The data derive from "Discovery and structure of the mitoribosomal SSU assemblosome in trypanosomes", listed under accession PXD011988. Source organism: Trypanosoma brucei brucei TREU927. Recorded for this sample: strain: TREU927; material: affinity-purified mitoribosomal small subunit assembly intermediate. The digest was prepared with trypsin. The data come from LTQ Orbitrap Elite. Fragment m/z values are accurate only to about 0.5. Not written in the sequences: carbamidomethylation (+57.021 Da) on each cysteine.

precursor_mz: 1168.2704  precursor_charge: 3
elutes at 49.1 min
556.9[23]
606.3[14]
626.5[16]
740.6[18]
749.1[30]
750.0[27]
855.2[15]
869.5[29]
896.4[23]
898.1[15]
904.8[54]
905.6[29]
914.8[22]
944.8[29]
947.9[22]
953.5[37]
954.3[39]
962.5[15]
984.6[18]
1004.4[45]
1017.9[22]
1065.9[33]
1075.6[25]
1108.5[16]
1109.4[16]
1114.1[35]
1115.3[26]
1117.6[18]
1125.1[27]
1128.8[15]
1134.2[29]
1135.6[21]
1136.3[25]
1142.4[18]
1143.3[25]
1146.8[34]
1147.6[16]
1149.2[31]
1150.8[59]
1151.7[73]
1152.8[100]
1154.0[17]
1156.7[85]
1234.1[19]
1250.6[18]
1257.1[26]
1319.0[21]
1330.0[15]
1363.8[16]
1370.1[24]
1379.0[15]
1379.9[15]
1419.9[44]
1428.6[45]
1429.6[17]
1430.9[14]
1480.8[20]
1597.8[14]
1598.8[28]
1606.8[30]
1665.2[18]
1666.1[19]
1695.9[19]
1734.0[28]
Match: YKNEIVVQNINVQDVVIPASESRPEQIVQR and a calcium ion in place of two protons (+37.947 Da), position not fixed by the fragments
Match probability: 40%
Other contenders: other (confidence 60%)
Labelled peaks: 556.9 -> y9^2 | 749.1 -> y13^2 | 855.2 -> y15^2 | 869.5 -> y7 | 898.1 -> b15^2 | 904.8 -> y16^2 | 947.9 -> b16^2 | 954.3 -> b25^3 | 1004.4 -> b17^2 | 1114.1 -> y29^3 | 1151.7 -> y20^2 | 1379.0 -> y24^2 | 1428.6 -> y25^2 | 1430.9 -> b25^2 | 1606.8 -> y28^2 | 1665.2 -> b29^2 | 1695.9 -> b14